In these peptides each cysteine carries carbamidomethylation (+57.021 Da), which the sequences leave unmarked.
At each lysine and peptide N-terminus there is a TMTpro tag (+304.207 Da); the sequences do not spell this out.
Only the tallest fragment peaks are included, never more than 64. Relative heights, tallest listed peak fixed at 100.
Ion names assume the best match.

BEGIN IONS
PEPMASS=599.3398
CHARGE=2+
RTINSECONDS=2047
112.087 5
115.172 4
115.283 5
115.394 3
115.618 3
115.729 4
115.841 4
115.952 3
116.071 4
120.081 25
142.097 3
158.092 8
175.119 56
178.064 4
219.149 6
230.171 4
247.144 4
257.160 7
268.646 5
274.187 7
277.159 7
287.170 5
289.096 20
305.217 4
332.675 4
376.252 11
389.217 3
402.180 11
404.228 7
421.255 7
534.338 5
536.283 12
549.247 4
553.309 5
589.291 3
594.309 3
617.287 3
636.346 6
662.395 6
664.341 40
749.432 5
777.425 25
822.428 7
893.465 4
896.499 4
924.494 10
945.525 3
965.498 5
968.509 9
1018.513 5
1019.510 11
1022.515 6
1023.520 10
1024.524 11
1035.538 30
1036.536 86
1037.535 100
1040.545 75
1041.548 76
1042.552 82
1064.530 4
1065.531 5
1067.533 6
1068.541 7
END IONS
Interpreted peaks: y1 +R (175.119), y2 +V (274.187), y3 +F (421.255), y4 +I (534.338), y5 +Q (662.395), y6 +C (822.428), b1 +A (376.252), b2 +C (536.283), b3 +Q (664.341), b4 +I (777.425), b5 +F (924.494), y1-NH3 (158.092), y2-NH3 (257.160), y3-NH3 (404.228), a3 (636.346), a4 (749.432), a5 (896.499), int QIF (389.217), int CQI (402.180), int CQIF (549.247), imm. R-NH3 (112.087), imm. F (120.081), cleaved tag (305.217)
Match: ACQIFVR, near certain
Modifications: only the fixed ones; Elemental formula: C47[13C]7H89N13[15N]2O13S; Calculated monoisotopic mass: 1196.6661 Da; Intensity explained: 30%; Bond coverage: 6 of 6; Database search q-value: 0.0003; Precursor neutral mass: 1196.665 Da

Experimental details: Organism: Homo sapiens. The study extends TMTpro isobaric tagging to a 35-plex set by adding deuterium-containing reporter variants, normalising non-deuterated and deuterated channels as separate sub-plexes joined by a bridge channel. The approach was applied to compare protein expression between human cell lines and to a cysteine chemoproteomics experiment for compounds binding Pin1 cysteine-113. Digestion of the proteins employed trypsin. Frag. method: HCD.